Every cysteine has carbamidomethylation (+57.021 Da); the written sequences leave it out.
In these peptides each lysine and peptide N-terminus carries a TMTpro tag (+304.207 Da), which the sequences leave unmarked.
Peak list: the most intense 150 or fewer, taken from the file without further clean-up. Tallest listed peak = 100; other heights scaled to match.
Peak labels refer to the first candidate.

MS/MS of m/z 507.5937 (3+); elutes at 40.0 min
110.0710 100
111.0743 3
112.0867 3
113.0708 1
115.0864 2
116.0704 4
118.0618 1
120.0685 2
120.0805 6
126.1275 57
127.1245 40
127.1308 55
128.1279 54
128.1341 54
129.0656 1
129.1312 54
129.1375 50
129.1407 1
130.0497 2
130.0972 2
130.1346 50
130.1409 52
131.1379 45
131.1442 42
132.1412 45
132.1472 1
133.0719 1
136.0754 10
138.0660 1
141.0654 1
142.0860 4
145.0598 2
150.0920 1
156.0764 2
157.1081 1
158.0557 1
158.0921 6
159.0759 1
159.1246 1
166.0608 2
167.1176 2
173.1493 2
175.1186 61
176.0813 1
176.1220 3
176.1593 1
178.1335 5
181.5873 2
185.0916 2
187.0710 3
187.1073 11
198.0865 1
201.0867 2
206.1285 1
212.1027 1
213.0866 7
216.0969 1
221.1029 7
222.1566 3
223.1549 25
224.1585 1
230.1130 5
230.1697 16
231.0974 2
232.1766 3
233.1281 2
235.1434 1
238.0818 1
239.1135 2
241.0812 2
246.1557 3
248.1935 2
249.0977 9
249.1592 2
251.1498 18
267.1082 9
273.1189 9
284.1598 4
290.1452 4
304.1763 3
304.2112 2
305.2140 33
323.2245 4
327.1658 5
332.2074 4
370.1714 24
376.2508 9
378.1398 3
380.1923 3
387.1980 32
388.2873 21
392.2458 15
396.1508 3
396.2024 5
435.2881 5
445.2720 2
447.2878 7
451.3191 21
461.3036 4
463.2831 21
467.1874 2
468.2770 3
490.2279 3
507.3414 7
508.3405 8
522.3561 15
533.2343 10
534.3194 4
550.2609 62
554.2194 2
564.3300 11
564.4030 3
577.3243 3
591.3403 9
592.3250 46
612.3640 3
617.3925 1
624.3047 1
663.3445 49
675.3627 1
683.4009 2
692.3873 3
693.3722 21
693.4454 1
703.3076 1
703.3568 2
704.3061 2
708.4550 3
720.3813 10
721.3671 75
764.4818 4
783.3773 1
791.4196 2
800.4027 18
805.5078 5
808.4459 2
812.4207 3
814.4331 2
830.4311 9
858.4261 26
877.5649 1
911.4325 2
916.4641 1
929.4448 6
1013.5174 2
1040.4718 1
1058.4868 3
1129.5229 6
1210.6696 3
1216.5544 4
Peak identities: imm. H = 110.0710; imm. H 13C = 111.0743; imm. R-NH3 = 112.0867; reporter = 126.1275; reporter = 127.1245; reporter = 127.1308; reporter = 128.1279; reporter = 128.1341; reporter = 129.1312; reporter = 129.1375; reporter = 129.1407; reporter = 130.1346; reporter = 130.1409; reporter = 131.1379; reporter = 131.1442; reporter = 132.1412; reporter = 132.1472; imm. Y = 136.0754; y1-H2O = 157.1081; y1-NH3 = 158.0921; y1 = 175.1186; y1 13C = 176.1220; int(PD-CO) = 185.0916; int(AE) = 201.0867; int(PD) = 213.0866; int(HI-CO) = 223.1549; int(HI-CO) 13C = 224.1585; int(EH-CO) = 239.1135; int(EH-H2O) = 249.0977; int(HI) = 251.1498; int(EH) = 267.1082; y2-NH3 = 273.1189; y2 = 290.1452; intact tag = 305.2140; y3-NH3 = 370.1714; int(EEH-H2O) = 378.1398; int(EHI) = 380.1923; y3 = 387.1980; b1 = 392.2458; int(EEH) = 396.1508; a2 = 435.2881; b2-H2O = 445.2720; b2 = 463.2831; int(AEEH) = 467.1874; y4-NH3 = 533.2343; y4 = 550.2609; a3 = 564.3300; b3 = 592.3250; y5 = 663.3445; a4 = 693.3722; b4-H2O = 703.3568; b4 = 721.3671; y6-NH3 = 783.3773; y6 = 800.4027; a5 = 830.4311; b5 = 858.4261; y7-H2O = 911.4325; y7 = 929.4448; y8-H2O = 1040.4718; y8 = 1058.4868; y9 = 1129.5229
Proposed peptides:
#1 SAEEHIYPDR | 99%
PTMs: only the fixed ones | Elemental formula: C60[13C]7H102N16[15N]2O22 | Calculated mass: 1519.7592 Da | Precursor error: +0.1 ppm | Share of listed intensity explained: 81% | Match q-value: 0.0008 | Neutral mass: 1519.759 Da | Order not shown by the fragments: none

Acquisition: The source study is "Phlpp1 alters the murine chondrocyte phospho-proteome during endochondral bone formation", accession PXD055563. This sample is of Mus musculus origin. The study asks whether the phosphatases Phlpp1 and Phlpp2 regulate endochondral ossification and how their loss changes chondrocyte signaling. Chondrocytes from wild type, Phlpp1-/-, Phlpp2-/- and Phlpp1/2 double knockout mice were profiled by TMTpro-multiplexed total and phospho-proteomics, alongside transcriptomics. Recorded for this sample: material: chondrocytes; extract: total protein (unenriched); fraction: 09. Proteins were cut into peptides with trypsin. These spectra were measured on Orbitrap Fusion Lumos.